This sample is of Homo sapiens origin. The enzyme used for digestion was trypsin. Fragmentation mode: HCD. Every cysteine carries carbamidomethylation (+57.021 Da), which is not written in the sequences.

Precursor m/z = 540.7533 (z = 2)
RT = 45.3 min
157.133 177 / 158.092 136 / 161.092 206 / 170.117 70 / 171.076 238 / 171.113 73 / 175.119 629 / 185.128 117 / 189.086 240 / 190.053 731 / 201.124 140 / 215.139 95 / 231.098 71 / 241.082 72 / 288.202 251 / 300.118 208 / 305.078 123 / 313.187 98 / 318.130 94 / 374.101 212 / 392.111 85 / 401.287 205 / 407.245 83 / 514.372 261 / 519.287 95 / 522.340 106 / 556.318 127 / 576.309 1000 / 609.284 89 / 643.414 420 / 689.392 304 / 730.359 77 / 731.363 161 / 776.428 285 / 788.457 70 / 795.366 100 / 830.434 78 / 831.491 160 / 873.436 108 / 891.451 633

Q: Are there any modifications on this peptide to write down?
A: Yes, report acetylation on the N-terminus and oxidation on M1.

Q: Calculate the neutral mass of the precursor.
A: A neutral mass of 1079.492 Da follows from (m/z − 1.00728) × 2.

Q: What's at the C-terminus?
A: R (arginine).

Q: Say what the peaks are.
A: 175.12 = y_1 +R, 288.20 = y_2 +L, 519.29 = y_5 +SSG, 576.31 = y_6 +G, 689.39 = y_7 +I, 776.43 = y_8 +S, 891.45 = y_9 +D, 190.05 = b_1 +[Acetyl]-M[Oxidation], 305.08 = b_2 +D, 392.11 = b_3 +S, 158.09 = y_1-NH3, 873.44 = y_9-H2O, 241.08 = b_2-CH4SO, 374.10 = b_3-H2O, 171.11 = IG internal, 201.12 = SI internal

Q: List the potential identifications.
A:
1) [Acetyl]-M[Oxidation]DSIGSSGLR | near certain

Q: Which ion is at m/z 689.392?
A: At m/z 689.392 the ion is y_7, which denotes the last 7 residues (IGSSGLR), charge 1+.

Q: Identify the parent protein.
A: Hexokinase-3 (HK3, P52790), residues 1 to 10.